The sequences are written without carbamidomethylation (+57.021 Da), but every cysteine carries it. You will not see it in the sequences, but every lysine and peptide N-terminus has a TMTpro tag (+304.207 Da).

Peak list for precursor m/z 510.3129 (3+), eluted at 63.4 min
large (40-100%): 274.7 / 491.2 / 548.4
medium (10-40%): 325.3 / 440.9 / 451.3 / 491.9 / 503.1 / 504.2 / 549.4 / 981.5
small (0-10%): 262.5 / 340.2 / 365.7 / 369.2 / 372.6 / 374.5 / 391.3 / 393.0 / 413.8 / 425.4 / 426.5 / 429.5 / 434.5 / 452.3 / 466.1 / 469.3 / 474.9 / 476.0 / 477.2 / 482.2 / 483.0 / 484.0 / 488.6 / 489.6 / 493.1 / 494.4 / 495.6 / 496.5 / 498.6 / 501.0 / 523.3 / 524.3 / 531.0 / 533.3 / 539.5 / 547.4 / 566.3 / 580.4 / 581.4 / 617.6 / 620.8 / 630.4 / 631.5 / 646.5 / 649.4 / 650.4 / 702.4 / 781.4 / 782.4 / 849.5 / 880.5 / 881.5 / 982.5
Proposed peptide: IFSEVTPK, probability 75%; else VYDVVTPK, probability 20%
More than one sequence is compatible with the scan.
Neutral mass: 1527.917 Da
Peak identities under the best match:
y2^2 274.7
y3^2 325.3
b5^2 440.9
y1 451.3
y1 M+1 452.3
b6^2 491.2
parent-H2O^3 504.2
y2 548.4
y2 M+1 549.4
y3 649.4
y3 M+1 650.4
b4 781.4
b4 M+1 782.4
b5 880.5
b5 M+1 881.5
b6 981.5
b6 M+1 982.5

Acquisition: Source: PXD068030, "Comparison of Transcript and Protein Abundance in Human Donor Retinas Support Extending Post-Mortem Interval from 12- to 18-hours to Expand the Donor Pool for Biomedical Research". The sample analysed here came from Homo sapiens. Experimental condition: material: retina (macular punch inferior to fovea); mixed in multiplex: post-mortem interval 12 h and 18 h, 7 donors; fraction: high pH fraction 32% acetonitrile. Enzymatic digestion was performed using trypsin. Measured on Orbitrap Eclipse (CID). MS2 resolution: low (0.5 m/z tolerance).